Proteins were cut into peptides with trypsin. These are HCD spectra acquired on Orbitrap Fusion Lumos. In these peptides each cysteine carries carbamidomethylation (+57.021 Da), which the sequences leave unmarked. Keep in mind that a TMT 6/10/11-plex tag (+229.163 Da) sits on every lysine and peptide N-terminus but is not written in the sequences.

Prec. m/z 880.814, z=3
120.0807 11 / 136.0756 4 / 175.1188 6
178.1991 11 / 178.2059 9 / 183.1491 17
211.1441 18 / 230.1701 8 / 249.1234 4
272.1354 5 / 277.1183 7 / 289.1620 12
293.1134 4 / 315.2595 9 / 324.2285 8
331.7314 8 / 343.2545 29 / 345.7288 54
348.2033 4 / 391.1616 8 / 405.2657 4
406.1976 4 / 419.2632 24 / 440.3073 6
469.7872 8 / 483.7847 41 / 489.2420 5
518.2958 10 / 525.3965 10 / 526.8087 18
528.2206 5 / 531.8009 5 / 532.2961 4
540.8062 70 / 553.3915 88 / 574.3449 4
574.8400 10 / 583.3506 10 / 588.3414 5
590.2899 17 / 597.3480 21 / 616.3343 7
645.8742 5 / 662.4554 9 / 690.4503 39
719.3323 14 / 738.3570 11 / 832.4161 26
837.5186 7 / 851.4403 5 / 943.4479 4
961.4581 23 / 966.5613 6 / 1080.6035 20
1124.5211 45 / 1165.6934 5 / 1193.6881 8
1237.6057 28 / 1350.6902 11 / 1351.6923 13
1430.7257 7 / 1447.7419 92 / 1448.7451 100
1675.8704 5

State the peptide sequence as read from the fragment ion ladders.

Precursor (3+) at m/z 880.814: neutral mass 2639.420 Da.

Series: y; read from: C-terminus; start: water plus a proton (19.018):
y1 175.1188: +156.1010 = R
y2 289.1620: +114.0432 = N
y4 489.2420: +200.0800 = possibly A + E
y5 590.2899: +101.0479 = T
y6 719.3323: +129.0424 = E
y7 832.4161: +113.0838 = L/I
y8 961.4581: +129.0420 = E
y9 1124.5211: +163.0630 = Y
y10 1237.6057: +113.0846 = L/I
y11 1350.6902: +113.0845 = L/I
y12 1447.7419: +97.0517 = P
From the last y ion up to MH+: 1192.69 = a stretch of undetermined residues

In the b series, reading runs from the N-terminus and begins at a proton (1.007):
b1 343.2545: +342.2472 = L/I with the terminal +229.16
b2 440.3073: +97.0528 = P
b3 553.3915: +113.0842 = L/I
b4 690.4503: +137.0588 = H
b5 837.5186: +147.0683 = F
b6 966.5613: +129.0427 = E
b7 1080.6035: +114.0422 = N
b8 1193.6881: +113.0846 = L/I

These singly charged ions give only part of the sequence: LPLHFENLPLLYELET{200.0800}NR. L = Leu or Ile.

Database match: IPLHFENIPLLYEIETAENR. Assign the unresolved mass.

The gap of 200.0800 is AE, calculated 200.080.
Total: 2639.416 Da calculated, 2639.420 Da from the precursor.

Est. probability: 0.99
Peak labels: {"120.0807": "F immonium", "136.0756": "Y immonium", "175.1188": "y1", "183.1491": "internal-PL-CO", "211.1441": "internal-PL", "230.1701": "cleaved tag", "249.1234": "internal-FE-CO", "272.1354": "y2-NH3", "277.1183": "internal-FE", "289.1620": "y2", "293.1134": "internal-YE", "315.2595": "a1", "324.2285": "internal-IPL", "343.2545": "b1", "345.7288": "b4 2+", "348.2033": "internal-PLH", "391.1616": "internal-FEN", "406.1976": "internal-LYE", "419.2632": "b5 2+", "440.3073": "b2", "483.7847": "b6 2+", "489.2420": "y4", "525.3965": "a3", "528.2206": "internal-HFEN", "531.8009": "b7-H2O 2+", "532.2961": "b7-NH3 2+", "540.8062": "b7 2+", "553.3915": "b3", "588.3414": "b8-H2O 2+", "590.2899": "y5", "597.3480": "b8 2+", "616.3343": "internal-PLLYE", "645.8742": "b9 2+", "662.4554": "a4", "690.4503": "b4", "719.3323": "y6", "738.3570": "internal-PLHFEN", "832.4161": "y7", "837.5186": "b5", "943.4479": "y8-H2O", "961.4581": "y8", "966.5613": "b6", "1080.6035": "b7", "1124.5211": "y9", "1165.6934": "a8", "1193.6881": "b8", "1237.6057": "y10", "1350.6902": "y11", "1351.6923": "y11 iso1", "1430.7257": "y12-NH3", "1447.7419": "y12", "1448.7451": "y12 iso1"}